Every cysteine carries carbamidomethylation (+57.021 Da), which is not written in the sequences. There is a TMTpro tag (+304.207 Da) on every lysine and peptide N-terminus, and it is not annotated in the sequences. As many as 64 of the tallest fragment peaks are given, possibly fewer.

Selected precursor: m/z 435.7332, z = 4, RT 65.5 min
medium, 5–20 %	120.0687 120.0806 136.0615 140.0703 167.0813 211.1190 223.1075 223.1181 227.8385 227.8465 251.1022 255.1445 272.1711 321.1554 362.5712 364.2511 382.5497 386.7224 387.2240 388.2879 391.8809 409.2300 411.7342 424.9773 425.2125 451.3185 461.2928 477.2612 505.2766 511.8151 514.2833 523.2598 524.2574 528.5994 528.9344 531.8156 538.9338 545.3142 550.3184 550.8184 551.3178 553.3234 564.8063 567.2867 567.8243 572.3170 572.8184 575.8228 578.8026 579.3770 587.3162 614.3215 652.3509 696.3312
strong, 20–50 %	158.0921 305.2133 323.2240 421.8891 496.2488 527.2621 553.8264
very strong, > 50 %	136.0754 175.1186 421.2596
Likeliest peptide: GDRRPGTEAASYR, almost certain, 99%
Chemical formula: C66[13C]7H119N23[15N]2O24
Theoretical neutral mass: 1738.9035 Da
Precursor mass error: +0.1 ppm
Explained intensity: 39%
Cleavages seen: 6 of 12
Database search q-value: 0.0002
From protein: Centrosomal protein of 170 kDa protein B (CEP170B, Q9Y4F5)
Order not shown by the fragments: G1-D2, R3-T7, S11-Y12
Fragment annotation:
175.1186: y1
425.2125: y3
496.2488: y4
567.2867: y5
696.3312: y6
421.8891: y11+++
477.2612: b2
587.3162: b8++
391.8809: b8+++
158.0921: y1-NH3
321.1554: y2-NH3
386.7224: b4-NH3++
514.2833: b7-NH3++
578.8026: b8-NH3++
614.3215: b9-NH3++
136.0754: imm. Y
305.2133: whole tag

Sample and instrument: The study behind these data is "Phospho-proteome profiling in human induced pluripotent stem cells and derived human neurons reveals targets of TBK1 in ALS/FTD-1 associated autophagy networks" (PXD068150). Taxon: Homo sapiens. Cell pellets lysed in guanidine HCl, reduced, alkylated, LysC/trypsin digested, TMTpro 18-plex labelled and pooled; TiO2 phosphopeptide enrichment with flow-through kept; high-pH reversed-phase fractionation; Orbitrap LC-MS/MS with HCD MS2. Experimental condition: method: TMTpro 18-plex, Orbitrap HCD MS2. Protease used: trypsin. The spectra were recorded with HCD fragmentation.